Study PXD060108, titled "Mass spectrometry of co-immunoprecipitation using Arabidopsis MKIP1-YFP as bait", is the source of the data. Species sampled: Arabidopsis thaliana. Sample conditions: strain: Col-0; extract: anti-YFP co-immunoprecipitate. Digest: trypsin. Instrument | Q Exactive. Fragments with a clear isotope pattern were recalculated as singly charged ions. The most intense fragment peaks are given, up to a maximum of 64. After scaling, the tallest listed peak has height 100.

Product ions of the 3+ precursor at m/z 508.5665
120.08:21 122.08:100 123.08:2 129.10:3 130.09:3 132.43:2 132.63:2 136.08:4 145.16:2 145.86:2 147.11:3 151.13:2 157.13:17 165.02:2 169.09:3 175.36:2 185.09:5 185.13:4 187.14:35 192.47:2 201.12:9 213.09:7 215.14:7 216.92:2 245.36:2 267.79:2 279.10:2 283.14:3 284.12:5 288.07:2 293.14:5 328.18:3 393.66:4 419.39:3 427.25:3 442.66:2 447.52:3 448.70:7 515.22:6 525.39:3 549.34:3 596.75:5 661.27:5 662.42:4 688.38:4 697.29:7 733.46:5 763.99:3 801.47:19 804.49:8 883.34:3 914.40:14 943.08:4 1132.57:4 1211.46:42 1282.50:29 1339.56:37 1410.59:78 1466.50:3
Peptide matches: unknown